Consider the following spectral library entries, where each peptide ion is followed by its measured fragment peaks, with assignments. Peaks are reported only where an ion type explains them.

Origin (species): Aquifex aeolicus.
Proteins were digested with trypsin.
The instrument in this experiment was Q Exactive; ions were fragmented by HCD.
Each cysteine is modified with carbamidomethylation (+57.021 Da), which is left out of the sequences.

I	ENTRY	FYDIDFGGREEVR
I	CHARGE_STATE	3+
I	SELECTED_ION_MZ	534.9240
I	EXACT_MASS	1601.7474
               m/z Relative intensity                ion
--------------------------------------------------------
           175.119                 11                 y1
           274.187                 28                 y2
           283.144                 47                 a2
           311.140                  5                 b2
           403.230                  3                 y3
           426.165                  6                 b3
           475.246                 43               y8++
           524.246                  3           y9-NH3++
           532.761                 13               y9++
           589.300                 28              y10++
           638.306                  3          y11-NH3++
           646.815                100              y11++
           728.345                 40              y12++
           785.394                  7             y7-NH3
           932.461                  4             y8-NH3
          1047.480                  7             y9-NH3
Reliability: 99%

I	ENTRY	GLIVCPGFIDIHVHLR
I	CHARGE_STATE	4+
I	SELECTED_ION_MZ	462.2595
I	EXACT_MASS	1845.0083
               m/z Relative intensity                ion
--------------------------------------------------------
           155.081                 22            int. PG
           171.113                 41                 b2
           175.119                 41                 y1
           185.165                 55         int. IV-CO
           213.159                 30            int. IV
           232.112                  9         int. VC-CO
           251.151                 11            int. IH
           260.106                 25            int. VC
           284.196                 57                 b3
           288.203                 29                 y2
           302.150                 28           int. PGF
           315.112                 24           int. CPG
           331.198                 60               y5++
           366.177                 14           int. DIH
           373.189                 24           int. IVC
           376.186                 21           int. FID
           383.263                 16                 b4
           387.740                 67               y6++
           415.236                  9          int. PGFI
           425.262                 81                 y3
           435.249                 23             y11+++
           436.245                  9           y7-H2O++
           445.255                 42               y7++
           488.585                 11             y12+++
           501.795                 76               y8++
           515.300                  9                 a5
           524.330                 76                 y4
           530.259                 22         int. PGFID
           543.296                 22                 b5
           575.335                 37               y9++
           603.839                 38              y10++
           643.359                 11          y11-H2O++
           652.367                100              y11++
           661.388                 90                 y5
           732.381                 18              y12++
           774.472                 39                 y6
           889.497                 88                 y7
          1002.576                 37                 y8
Reliability: 99%

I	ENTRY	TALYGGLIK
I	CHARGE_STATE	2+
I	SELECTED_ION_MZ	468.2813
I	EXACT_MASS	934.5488
               m/z Relative intensity                ion
--------------------------------------------------------
           157.133                  8         int. AL-CO
           171.113                  3            int. GL
           173.092                 98                 b2
           185.128                  3            int. AL
           199.181                  8         int. LI-CO
           227.174                  2            int. LI
           228.134                 15           int. GGL
           249.160                 20         int. LY-CO
           260.197                 21                 y2
           268.166                  3             b3-H2O
           277.154                  4            int. LY
           278.113                  9           int. YGG
           286.177                 11                 b3
           341.218                  9          int. GGLI
           373.281                  3                 y3
           391.198                 21          int. LYGG
           430.302                  6                 y4
           487.324                 52                 y5
           650.387                100                 y6
           763.470                 97                 y7
           834.511                 17                 y8
Reliability: 99%

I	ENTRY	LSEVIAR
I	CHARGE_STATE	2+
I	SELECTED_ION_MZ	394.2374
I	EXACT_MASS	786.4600
               m/z Relative intensity                ion
--------------------------------------------------------
           157.134                  3         int. IA-CO
           158.092                 26             y1-NH3
           173.129                 21                 a2
           175.119                 17                 y1
           183.113                 10             b2-H2O
           185.129                  3            int. IA
           185.165                 17         int. VI-CO
           189.087                  4         int. SE-CO
           199.071                  2        int. SE-H2O
           201.123                 15                 b2
           213.160                  7            int. VI
           217.082                  5            int. SE
           229.130                  3             y2-NH3
           246.157                 11                 y2
           312.154                  6             b3-H2O
           316.150                  6           int. SEV
           330.165                  3                 b3
           342.210                  3             y3-NH3
           359.240                 21                 y3
           429.236                  2                 b4
           458.309                 34                 y4
           569.341                  6             y5-H2O
           587.351                 62                 y5
           656.373                 10             y6-H2O
           674.385                100                 y6
Reliability: 98%

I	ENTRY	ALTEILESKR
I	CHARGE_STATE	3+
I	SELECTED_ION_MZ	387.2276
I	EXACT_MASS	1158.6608
               m/z Relative intensity                ion
--------------------------------------------------------
           157.134                100                 a2
           175.119                 18                 y1
           185.129                 21                 b2
           187.143                  3         int. LT-CO
           195.627                  4               y3++
           197.129                 11        int. LT-H2O
           203.103                 25         int. TE-CO
           215.139                 10            int. LT
           231.098                 41            int. TE
           243.134                  4            int. EI
           303.212                  3                 y2
           316.690                  4               y5++
           326.171                  4       int. LTE-H2O
           344.183                  9           int. LTE
           373.231                 11               y6++
           390.246                 14                 y3
           428.746                  5           y7-H2O++
           437.753                  8               y7++
           488.277                 17               y8++
           510.289                  3             b5-H2O
           519.289                 27                 y4
           632.373                 48                 y5
           745.456                 39                 y6
           874.496                  6                 y7
Reliability: 99%